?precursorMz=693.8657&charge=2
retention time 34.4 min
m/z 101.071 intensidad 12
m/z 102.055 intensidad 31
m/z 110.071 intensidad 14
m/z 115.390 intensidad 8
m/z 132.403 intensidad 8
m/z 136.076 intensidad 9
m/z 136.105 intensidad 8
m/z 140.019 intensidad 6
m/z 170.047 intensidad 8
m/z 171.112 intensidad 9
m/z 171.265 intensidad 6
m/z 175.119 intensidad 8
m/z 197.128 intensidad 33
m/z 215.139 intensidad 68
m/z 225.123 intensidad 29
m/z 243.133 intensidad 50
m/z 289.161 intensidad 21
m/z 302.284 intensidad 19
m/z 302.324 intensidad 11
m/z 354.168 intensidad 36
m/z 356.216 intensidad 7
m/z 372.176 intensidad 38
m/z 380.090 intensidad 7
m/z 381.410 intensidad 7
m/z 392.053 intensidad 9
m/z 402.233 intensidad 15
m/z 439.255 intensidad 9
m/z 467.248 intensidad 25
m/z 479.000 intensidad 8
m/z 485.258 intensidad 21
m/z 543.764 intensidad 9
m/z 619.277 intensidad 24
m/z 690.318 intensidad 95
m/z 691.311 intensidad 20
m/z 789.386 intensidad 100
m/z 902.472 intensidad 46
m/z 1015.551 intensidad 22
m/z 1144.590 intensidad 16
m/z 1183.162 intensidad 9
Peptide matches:
#1 ELELLVANSENR (99%)
Mods: none; Molecular formula: C58H99N17O22; Monoisotopic mass: 1385.7151 Da; Cleavages seen: 8 of 11; Observed mass: 1385.717 Da
Fragment annotation:
| m/z | ion |
|---|---|
| 102.055 | a1 |
| 171.112 | int. VA |
| 175.119 | y1 |
| 215.139 | a2 |
| 225.123 | b2-H2O |
| 243.133 | b2 |
| 289.161 | y2 |
| 354.168 | b3-H2O |
| 356.216 | int. LEL |
| 372.176 | b3 |
| 467.248 | b4-H2O |
| 485.258 | b4 |
| 619.277 | y5 |
| 690.318 | y6 |
| 789.386 | y7 |
| 902.472 | y8 |
| 1015.551 | y9 |
| 1144.590 | y10 |

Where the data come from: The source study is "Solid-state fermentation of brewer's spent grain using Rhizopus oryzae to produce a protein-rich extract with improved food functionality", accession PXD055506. Species in the dataset: Hordeum vulgare and Rhizopus arrhizus. Sample conditions: treatment: solid-state fermentation with Rhizopus oryzae; material: brewer's spent grain. Digested with trypsin. MS/MS on Q Exactive HF, fragmentation by HCD.